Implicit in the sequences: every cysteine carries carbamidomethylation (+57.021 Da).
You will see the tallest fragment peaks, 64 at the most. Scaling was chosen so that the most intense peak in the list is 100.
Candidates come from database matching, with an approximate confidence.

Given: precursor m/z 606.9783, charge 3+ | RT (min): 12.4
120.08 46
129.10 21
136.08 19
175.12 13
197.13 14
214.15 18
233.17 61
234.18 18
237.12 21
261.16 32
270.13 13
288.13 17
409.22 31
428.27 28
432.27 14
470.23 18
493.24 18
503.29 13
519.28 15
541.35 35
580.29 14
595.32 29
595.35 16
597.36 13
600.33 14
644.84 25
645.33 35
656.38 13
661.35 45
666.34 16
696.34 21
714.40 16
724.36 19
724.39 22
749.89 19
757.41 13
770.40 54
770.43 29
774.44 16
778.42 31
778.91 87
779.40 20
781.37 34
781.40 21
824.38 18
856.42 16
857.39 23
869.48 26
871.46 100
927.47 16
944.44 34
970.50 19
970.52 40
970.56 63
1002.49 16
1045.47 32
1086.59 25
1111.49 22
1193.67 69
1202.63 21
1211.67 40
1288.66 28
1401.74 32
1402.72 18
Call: QAHGVPALTYDYNLEK 90%
Elemental formula: C82H123N21O26 | Precursor mass error: +10.0 ppm | Intensity explained: 15% | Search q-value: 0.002 | Stretches of unproven order: Q1-V5, P6-A7, N13-K16
Labelled peaks: 129.10 y1-H2O | 136.08 imm(Y) | 493.24 b5 | 503.29 y4 | 661.35 b7 | 666.34 y5 | 757.41 b8-NH3 | 774.44 b8 | 781.37 y6 | 944.44 y7 | 1045.47 y8

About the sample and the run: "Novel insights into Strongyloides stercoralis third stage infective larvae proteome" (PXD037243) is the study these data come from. The sample originates from Strongyloides stercoralis. Recorded for this sample: material: infective third-stage larvae (iL3); time: 3 days agar plate culture; extract: RapiGest SF in TEAB lysate, tryptic digest. Protease used: trypsin. The measurements were made on TripleTOF 5600.